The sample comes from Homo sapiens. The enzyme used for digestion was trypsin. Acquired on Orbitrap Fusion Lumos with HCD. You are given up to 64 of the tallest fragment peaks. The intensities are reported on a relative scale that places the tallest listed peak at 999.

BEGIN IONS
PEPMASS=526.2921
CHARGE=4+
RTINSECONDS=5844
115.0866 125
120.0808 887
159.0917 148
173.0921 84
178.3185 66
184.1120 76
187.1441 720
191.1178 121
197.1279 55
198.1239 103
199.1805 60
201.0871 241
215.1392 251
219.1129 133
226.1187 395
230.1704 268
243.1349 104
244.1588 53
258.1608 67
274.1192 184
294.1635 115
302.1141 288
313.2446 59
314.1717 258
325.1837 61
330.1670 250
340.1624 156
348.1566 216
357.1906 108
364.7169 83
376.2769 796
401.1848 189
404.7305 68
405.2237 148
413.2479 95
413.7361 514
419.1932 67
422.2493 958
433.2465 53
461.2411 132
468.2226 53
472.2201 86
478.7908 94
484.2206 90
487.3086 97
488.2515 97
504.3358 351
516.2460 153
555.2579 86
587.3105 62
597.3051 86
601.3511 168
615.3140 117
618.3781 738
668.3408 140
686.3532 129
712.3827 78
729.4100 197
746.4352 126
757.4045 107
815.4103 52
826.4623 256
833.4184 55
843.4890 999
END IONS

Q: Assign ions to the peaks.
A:
ion	m/z
imm F	120.0808
imm W	159.0917
internal AE-CO	173.0921
a2	187.1441
internal AF-CO	191.1178
b2-H2O	197.1279
internal PQ-CO	198.1239
internal AE	201.0871
b2	215.1392
internal AF	219.1129
internal PQ	226.1187
intact tag	230.1704
internal EI	243.1349
y2-NH3++	244.1588
internal DW-CO	274.1192
internal DW	302.1141
internal AEI	314.1717
b3	330.1670
internal PQN	340.1624
internal FAE	348.1566
internal WVA	357.1906
y1	376.2769
internal DWV	401.1848
y5-NH3++	413.7361
internal AFAE	419.1932
y5++	422.2493
internal FAEI	461.2411
internal PQNQ	468.2226
internal DWVA	472.2201
y6++	478.7908
y2-NH3	487.3086
a4	488.2515
y2	504.3358
b4	516.2460
b5-H2O	597.3051
y3-NH3	601.3511
b5	615.3140
y3	618.3781
b6-H2O	668.3408
b6	686.3532
y4-NH3	729.4100
y4	746.4352
b7-H2O	815.4103
y5-NH3	826.4623
b7	833.4184
y5	843.4890

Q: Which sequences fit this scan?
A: TIDWVAFAEIIPQNQK[TMT6plex] [99%]

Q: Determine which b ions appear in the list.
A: b2, b3, b4, b5, b6 and b7.

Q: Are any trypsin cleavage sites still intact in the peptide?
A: There are none.

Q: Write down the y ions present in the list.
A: y1, y2, y3, y4, y5 and y6.